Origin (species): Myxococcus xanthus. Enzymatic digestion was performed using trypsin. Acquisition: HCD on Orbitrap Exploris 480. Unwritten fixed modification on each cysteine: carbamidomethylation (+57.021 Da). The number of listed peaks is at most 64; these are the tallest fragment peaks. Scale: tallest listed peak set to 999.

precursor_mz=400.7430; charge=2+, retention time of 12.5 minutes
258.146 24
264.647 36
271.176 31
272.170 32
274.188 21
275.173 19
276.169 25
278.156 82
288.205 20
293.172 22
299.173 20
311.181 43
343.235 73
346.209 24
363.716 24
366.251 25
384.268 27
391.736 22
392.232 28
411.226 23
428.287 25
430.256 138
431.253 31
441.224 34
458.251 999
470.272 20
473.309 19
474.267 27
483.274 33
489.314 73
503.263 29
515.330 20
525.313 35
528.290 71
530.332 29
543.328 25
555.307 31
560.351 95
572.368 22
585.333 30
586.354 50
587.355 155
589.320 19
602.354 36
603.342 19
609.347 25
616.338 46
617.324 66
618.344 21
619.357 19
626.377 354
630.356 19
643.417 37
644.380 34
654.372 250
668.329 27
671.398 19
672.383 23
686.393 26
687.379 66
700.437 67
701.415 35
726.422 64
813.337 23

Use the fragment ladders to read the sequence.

Taking the precursor at m/z 400.7430 with its charge of 2+, we get a neutral mass of 799.471 Da.

y ladder as read from the C-terminus, with water plus a proton (19.018) as the base:
y ion 343.235: +324.217 = an unassigned stretch
y ion 587.355: +244.120 = possibly F + P, or L/I + M
y ion 644.380: +57.025 = G
Beyond the last y ion, up to the whole peptide (MH+): 156.10 = R

b fragments, read from the N-terminus, starting with one proton (1.007):
b ion 311.181: +310.174 = an unassigned stretch
b ion 458.251: +147.070 = F
b ion 555.307: +97.056 = P
b ion 654.372: +99.065 = V
Whole peptide (MH+, less water) minus the last b ion: 128.10 = K

Joining the ladders at b 311.181 and y 587.355: 97.05 = P

Matched peptide: RGPFPVK. Calculated mass: 799.470 Da.

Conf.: confident
Fragment matches: 458.25 is b(4), 626.38 is a(6), 654.37 is b(6), 587.36 is y(5), 430.26 is a(4), 278.16 is b(5)(2+), 343.24 is y(3), 311.18 is b(3), 644.38 is y(6), 441.22 is b(4)-17, 555.31 is b(5), 392.23 is precursor-17(2+), 293.17 is b(3)-18, 391.74 is precursor-18(2+)